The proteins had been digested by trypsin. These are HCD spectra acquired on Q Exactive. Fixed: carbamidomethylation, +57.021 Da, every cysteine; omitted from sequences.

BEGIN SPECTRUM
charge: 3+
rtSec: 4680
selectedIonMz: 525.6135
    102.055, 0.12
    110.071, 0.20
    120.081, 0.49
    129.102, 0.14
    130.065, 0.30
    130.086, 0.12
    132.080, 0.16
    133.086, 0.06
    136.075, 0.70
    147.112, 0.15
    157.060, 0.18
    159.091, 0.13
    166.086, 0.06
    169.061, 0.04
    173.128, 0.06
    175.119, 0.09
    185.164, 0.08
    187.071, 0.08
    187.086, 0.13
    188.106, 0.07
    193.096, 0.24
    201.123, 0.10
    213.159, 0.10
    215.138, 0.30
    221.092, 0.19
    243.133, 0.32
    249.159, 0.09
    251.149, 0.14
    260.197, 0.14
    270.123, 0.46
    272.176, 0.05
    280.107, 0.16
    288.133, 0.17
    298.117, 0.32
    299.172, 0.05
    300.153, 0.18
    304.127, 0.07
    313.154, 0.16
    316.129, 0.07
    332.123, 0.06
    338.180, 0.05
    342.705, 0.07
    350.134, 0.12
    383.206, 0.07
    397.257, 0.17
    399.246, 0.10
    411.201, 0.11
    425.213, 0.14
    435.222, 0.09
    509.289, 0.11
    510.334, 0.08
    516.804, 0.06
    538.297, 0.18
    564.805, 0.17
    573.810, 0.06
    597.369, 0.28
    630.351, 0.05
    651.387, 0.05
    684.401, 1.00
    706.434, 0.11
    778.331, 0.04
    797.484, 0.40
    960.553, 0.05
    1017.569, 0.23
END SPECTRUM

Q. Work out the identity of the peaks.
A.
a1 102.055
immonium H 110.071
y1-H2O 129.102
y1-NH3 130.086
immonium Y 136.075
y1 147.112
immonium W 159.091
internal-EG-H2O 169.061
internal-LS-CO 173.128
internal-EG 187.071
internal-GY-CO 193.096
internal-LS 201.123
internal-LE-CO 215.138
internal-GY 221.092
internal-LE 243.133
internal-LH 251.149
y2 260.197
a2 288.133
b2-H2O 298.117
internal-LEG 300.153
b2 316.129
internal-EGY-H2O 332.123
internal-SLH 338.180
y6^2 342.705
internal-EGY 350.134
y3 397.257
y7^2 399.246
b3-H2O 411.201
internal-SSLH 425.213
y9^2 509.289
y4 510.334
y10-H2O^2 564.805
y10^2 573.810
y5 597.369
y11^2 630.351
y6 684.401
b6 778.331
y7 797.484
y8 960.553
y9 1017.569

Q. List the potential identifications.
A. EWLEGYLSSLHLK - 99%

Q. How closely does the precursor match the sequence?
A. We calculate m/z 525.6120, so the error is +2.9 ppm.

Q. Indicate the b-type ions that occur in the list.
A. b2 and b6.

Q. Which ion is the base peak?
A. The peak at m/z 684.401 is assigned to y6, which represents the last 6 residues (SSLHLK), charge 1+.

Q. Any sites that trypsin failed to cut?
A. None were missed.